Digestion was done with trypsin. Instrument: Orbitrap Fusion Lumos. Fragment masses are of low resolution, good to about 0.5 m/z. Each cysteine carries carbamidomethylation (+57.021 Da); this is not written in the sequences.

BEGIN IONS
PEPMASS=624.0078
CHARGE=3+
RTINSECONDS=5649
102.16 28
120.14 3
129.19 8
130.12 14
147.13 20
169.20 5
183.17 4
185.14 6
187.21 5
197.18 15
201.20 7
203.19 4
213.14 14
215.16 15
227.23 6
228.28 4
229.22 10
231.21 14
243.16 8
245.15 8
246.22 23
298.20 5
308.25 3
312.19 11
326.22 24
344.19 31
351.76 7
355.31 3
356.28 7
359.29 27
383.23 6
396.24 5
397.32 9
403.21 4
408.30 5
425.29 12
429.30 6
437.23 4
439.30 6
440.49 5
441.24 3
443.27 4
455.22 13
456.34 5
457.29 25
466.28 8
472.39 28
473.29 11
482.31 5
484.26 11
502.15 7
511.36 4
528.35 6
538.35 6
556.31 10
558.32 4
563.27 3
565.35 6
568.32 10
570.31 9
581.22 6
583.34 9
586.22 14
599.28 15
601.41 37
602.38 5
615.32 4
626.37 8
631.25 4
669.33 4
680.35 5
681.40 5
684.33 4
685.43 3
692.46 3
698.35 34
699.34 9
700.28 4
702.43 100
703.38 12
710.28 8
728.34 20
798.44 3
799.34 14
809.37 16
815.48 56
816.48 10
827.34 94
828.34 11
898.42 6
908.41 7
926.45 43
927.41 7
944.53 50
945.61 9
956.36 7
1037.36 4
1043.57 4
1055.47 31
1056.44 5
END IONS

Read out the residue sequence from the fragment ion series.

The precursor sits at m/z 624.0078 with charge 3+, so the neutral mass is 1869.002 Da.

y series from the C-terminal end, starting value H2O + H+ (19.018):
y1 147.13: +128.11 = K/Q
y2 246.22: +99.09 = V
y3 359.29: +113.07 = L/I
y4 472.39: +113.10 = L/I
y5 601.41: +129.02 = E
y6 702.43: +101.02 = T
y7 815.48: +113.05 = L/I
y8 944.53: +129.05 = E
y9 1043.57: +99.04 = V
What is left from the last y ion to MH+: 826.44 = a gap (residues unknown)

b series read N-terminus first; origin at a proton (1.007):
b2 197.18: +196.17 = a gap, perhaps P + V
b3 312.19: +115.01 = D
b4 425.29: +113.10 = L/I
b5 482.31: +57.02 = G
b6 583.34: +101.03 = T
b7 698.35: +115.01 = D
b8 827.34: +128.99 = E
b9 926.45: +99.11 = V
b10 1055.47: +129.02 = E

What the steps support is <196.17>DLGTDEVELTELLV(K/Q); they leave the rest open. Leu and Ile weigh the same, so both are written L.

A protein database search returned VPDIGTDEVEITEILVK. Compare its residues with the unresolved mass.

VP weighs 196.121, for the gap of 196.17.
Whole peptide: calculated 1868.998 Da, measured 1869.002.

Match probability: 95%
Peak annotations:
- y(1)-H2O+, 129.19
- y(1)-NH3+, 130.12
- y(1)+, 147.13
- a(2)+, 169.20
- b(2)+, 197.18
- b(4)++, 213.14
- y(2)+, 246.22
- b(3)+, 312.19
- y(3)+, 359.29
- b(4)+, 425.29
- y(4)+, 472.39
- y(4)+ 13C, 473.29
- b(5)+, 482.31
- b(10)++, 528.35
- b(6)-H2O+, 565.35
- b(6)+, 583.34
- y(5)+, 601.41
- y(5)+ 13C, 602.38
- b(7)-H2O+, 680.35
- b(7)+, 698.35
- b(7)+ 13C, 699.34
- y(6)+, 702.43
- y(6)+ 13C, 703.38
- b(8)-H2O+, 809.37
- y(7)+, 815.48
- y(7)+ 13C, 816.48
- b(8)+, 827.34
- b(8)+ 13C, 828.34
- b(9)-H2O+, 908.41
- b(9)+, 926.45
- b(9)+ 13C, 927.41
- y(8)+, 944.53
- y(8)+ 13C, 945.61
- y(9)+, 1043.57
- b(10)+, 1055.47
- b(10)+ 13C, 1056.44